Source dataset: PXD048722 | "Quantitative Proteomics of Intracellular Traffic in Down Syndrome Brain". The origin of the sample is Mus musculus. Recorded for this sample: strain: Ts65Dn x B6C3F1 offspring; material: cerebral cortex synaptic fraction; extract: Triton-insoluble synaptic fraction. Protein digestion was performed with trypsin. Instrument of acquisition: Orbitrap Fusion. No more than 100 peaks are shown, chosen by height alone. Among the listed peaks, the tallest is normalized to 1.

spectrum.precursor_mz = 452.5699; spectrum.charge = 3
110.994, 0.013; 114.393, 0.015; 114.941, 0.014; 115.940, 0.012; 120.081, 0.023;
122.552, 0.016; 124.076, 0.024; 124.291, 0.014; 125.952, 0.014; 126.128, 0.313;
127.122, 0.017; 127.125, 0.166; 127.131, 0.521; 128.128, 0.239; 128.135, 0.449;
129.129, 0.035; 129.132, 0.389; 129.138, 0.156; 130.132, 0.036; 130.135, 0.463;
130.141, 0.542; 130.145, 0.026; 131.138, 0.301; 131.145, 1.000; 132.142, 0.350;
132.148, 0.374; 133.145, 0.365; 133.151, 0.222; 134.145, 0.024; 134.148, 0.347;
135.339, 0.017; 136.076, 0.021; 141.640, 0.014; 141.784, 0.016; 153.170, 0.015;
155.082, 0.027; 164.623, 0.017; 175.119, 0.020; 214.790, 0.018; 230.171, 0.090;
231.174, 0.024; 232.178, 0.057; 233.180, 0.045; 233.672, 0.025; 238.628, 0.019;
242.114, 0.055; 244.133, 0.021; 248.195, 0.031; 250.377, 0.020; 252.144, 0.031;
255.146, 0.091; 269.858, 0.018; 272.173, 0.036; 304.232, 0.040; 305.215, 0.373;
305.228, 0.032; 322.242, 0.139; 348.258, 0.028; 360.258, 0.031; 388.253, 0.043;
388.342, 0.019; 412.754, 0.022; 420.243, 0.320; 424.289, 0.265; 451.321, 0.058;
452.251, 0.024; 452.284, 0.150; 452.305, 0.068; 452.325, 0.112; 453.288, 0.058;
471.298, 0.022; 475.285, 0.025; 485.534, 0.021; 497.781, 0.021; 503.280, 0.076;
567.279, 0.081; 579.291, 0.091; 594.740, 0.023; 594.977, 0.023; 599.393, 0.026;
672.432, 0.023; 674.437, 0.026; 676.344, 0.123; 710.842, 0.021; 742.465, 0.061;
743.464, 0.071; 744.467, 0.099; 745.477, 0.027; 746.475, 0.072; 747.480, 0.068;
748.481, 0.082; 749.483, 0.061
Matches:
- (+304.21)-DM(+15.99)LPGSYPR | 99%
Calculated mass: 1354.6876 Da; Mass error: +0.2 ppm; Share of listed intensity explained: 75%; Backbone bonds with an ion: 6 of 8; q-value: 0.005; Residues whose order the peaks leave open: G5-Y7
Peak assignments:
  126.128 tag reporter
  127.122 tag reporter
  127.125 tag reporter
  127.131 tag reporter
  128.128 tag reporter
  128.135 tag reporter
  129.129 tag reporter
  129.132 tag reporter
  129.138 tag reporter
  130.132 tag reporter
  130.135 tag reporter
  130.141 tag reporter
  130.145 tag reporter
  131.138 tag reporter
  131.145 tag reporter
  132.142 tag reporter
  132.148 tag reporter
  133.145 tag reporter
  133.151 tag reporter
  134.145 tag reporter
  134.148 tag reporter
  136.076 imm(Y)
  175.119 y(1)
  242.114 internal PGS
  255.146 y(2)-NH3
  272.173 y(2)
  305.215 whole tag
  420.243 b(1)
  503.280 b(2)-CH4SO
  567.279 b(2)
  579.291 y(5)
  676.344 y(6)